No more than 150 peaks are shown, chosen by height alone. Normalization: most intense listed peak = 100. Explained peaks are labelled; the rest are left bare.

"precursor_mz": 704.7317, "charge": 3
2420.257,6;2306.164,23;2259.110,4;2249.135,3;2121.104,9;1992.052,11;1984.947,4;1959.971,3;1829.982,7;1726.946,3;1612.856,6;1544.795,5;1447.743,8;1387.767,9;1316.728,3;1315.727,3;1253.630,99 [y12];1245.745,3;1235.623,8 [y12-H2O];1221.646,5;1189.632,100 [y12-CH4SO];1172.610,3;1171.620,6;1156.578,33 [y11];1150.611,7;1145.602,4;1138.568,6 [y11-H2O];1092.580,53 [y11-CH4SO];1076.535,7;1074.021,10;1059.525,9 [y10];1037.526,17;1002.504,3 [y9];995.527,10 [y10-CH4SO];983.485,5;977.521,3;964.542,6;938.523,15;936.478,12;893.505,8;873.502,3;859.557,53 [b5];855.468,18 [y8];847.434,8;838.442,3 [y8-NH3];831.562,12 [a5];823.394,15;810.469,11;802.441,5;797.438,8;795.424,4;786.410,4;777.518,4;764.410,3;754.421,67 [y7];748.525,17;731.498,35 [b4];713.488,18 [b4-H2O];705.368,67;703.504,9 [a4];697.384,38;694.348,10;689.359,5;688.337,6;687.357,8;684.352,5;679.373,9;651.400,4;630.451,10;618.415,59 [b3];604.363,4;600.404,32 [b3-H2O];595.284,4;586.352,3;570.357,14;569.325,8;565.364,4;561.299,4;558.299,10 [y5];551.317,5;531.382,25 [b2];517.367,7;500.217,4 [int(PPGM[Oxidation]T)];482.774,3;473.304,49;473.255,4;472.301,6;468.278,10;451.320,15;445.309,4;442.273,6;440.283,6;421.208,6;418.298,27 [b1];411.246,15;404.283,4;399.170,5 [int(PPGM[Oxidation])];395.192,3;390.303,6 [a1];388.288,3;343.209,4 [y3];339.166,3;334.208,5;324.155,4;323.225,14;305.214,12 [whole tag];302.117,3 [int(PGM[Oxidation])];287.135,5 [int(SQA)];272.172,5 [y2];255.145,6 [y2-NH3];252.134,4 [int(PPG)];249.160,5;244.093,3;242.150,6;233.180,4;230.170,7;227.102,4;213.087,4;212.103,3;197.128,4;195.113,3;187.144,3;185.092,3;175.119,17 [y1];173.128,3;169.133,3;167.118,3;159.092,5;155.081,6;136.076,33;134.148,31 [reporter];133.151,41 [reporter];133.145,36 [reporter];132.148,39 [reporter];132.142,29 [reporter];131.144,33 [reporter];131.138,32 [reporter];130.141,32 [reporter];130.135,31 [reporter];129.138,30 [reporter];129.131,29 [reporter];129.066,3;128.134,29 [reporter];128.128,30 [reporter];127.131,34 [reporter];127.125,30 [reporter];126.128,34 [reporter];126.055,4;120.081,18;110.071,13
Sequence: [TMTpro]-LLSLQPPGM[Oxidation]TPVSQAPR
Confidence: 0.99
Mods: a TMTpro tag on the N-terminus and oxidation on M9
Molecular formula: C87[13C]7H159N23[15N]2O27S
Mass error: -0.0 ppm
Intensity explained: 61%
Bond coverage: 14 of 16
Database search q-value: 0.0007
Source protein: Coronin-7 (Coro7, O35828)
Position in protein: 851-867
Measured neutral mass: 2111.173 Da

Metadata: The sample originates from Rattus norvegicus. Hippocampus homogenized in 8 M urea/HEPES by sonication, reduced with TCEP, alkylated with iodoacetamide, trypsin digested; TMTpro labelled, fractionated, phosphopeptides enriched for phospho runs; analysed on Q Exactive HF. Experimental condition: material: hippocampus; time: young adult (8 weeks old at start); tmt mix: ethanol gavage and water gavage rats; fraction: 18. Digested with trypsin. Run on Q Exactive HF.